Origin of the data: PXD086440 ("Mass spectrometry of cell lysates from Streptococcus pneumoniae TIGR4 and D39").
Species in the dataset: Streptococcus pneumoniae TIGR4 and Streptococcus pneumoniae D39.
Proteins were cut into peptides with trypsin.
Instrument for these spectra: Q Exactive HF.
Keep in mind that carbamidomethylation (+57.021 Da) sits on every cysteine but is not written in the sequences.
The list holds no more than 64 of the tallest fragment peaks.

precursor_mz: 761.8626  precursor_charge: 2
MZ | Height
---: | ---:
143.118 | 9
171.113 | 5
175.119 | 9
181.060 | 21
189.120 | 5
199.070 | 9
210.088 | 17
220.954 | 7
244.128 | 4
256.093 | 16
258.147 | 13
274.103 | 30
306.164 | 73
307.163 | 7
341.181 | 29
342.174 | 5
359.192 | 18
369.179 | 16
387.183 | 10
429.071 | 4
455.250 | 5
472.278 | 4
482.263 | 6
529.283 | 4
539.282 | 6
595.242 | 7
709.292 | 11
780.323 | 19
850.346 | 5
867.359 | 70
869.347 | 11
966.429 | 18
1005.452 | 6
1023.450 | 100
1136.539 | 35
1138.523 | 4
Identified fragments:
y1+ 175.12
y5+ 595.24
y6+ 709.29
y7+ 780.32
y8+ 867.36
y9+ 966.43
y10+ 1023.45
y11+ 1136.54
b3+ 274.10
b4+ 387.18
y10-H2O+ 1005.45
b2-H2O+ 199.07
b3-H2O+ 256.09
b4-H2O+ 369.18
b5-H2O+ 482.26
b6-H2O+ 539.28
a4+ 359.19
internal GL-CO 143.12
internal GL 171.11
internal GVS 244.13
internal SGL 258.15
Top hit: ESGLLGVSANSSDMR (confident, 99%)
Mods: none; Chemical formula: C60H103N19O25S; Calculated mass: 1521.7093 Da; Mass error: +0.9 ppm; Explained intensity: 67%; From protein: Acetate kinase (ackA, Q04IC8); Taxon: Streptococcus pneumoniae; Measured neutral mass: 1521.711 Da; Residues whose order the peaks leave open: E1-G3, S11-M14